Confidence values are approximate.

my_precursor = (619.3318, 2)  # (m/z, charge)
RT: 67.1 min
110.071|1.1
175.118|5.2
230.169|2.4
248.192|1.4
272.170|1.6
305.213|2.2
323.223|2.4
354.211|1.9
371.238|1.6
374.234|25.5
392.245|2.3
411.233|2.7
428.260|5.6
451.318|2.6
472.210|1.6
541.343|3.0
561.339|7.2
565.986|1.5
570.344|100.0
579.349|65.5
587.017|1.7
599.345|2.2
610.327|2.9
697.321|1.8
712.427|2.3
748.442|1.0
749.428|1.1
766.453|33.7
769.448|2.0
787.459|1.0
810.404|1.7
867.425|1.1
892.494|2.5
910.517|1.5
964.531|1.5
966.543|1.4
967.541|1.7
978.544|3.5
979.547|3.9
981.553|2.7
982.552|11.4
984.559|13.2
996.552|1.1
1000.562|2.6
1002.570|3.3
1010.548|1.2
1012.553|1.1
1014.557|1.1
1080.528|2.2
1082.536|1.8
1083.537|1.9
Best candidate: (+304.21)-S(+79.97)PQLGPVR, 99%
Modifications: a TMTpro tag on the N-terminus and phosphorylation on S1
Molecular formula: C45[13C]7H90N13[15N]2O17P
Mass error: -5.0 ppm
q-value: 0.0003
Measured neutral mass: 1236.649 Da
Marked peaks:
175.118: y1
371.238: y3
428.260: y4
541.343: y5
766.453: y7
472.210: b1
697.321: b3
810.404: b4
867.425: b5
354.211: y3-NH3
411.233: y4-NH3
749.428: y7-NH3
599.345: b3-H3PO4
712.427: b4-H3PO4
769.448: b5-H3PO4
570.344: p-H3PO4 2+
610.327: p-H2O 2+
305.213: cleaved tag

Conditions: The peptides result from digestion with trypsin. The technique used to fragment the peptides was HCD.